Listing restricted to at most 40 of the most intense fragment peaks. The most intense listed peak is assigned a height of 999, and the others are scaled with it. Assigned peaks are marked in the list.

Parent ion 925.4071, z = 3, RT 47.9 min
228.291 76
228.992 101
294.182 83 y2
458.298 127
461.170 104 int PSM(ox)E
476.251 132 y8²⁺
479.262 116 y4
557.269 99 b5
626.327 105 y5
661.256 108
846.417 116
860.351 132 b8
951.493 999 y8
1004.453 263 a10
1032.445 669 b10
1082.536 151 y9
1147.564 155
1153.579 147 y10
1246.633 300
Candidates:
1. AAREEMGDTAPSM(ox)EEAMPEVFGQFK [strong, 90%]
Elemental formula: C117H180N30O42S3; Mass error: -1.4 ppm; Measured neutral mass: 2773.199 Da

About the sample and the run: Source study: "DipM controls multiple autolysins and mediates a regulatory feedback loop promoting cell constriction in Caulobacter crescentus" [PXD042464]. Sample: Caulobacter vibrioides. Recorded for this sample: strain: NA1000 derivative; material: cells; extract: anti-FLAG co-immunoprecipitation after formaldehyde crosslinking. The digestion used trypsin. Spectra from Q Exactive Plus, fragmentation method HCD.